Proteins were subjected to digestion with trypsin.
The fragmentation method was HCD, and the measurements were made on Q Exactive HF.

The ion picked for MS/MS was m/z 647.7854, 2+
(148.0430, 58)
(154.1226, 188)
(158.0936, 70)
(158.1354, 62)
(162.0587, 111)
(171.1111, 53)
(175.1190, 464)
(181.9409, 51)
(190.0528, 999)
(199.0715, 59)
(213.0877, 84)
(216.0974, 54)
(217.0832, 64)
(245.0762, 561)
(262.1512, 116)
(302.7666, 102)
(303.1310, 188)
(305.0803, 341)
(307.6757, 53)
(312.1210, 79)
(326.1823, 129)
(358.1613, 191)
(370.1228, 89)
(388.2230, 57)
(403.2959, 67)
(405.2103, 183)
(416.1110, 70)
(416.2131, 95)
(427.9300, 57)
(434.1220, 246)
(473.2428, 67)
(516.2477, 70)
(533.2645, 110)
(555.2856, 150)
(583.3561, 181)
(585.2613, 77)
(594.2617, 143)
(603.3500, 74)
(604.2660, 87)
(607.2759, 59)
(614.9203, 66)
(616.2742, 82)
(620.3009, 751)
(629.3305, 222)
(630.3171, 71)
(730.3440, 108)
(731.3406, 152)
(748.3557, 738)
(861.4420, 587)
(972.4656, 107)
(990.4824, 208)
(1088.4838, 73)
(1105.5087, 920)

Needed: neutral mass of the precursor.
Using (m/z − 1.00728) × 2, the mass is 1293.556 Da.

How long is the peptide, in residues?
A total of 10 residues.

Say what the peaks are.
b1 = 190.0528, y9 = 1105.5087, y5 = 620.3009, y6 = 748.3557, y7 = 861.4420, int. DE = 245.0762, y1 = 175.1190, b2 = 305.0803, b3 = 434.1220, y8 = 990.4824, int. DEL = 358.1613, y3 = 405.2103, a1 = 162.0587, y4 = 533.2645, y6-H2O = 730.3440, y8-H2O = 972.4656, b3-CH4SO = 370.1228, y9-NH3 = 1088.4838, y1-NH3 = 158.0936, b3-H2O = 416.1110, int. DE-CO = 217.0832, int. QS = 216.0974

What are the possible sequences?
(+42.01)-M(+15.99)DELQSQTER, 99%

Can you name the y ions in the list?
y1, y3, y4, y5, y6, y7, y8 and y9.

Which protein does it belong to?
Dynein regulatory complex protein 1 (DRC1, P0DL09), residues 1 to 10.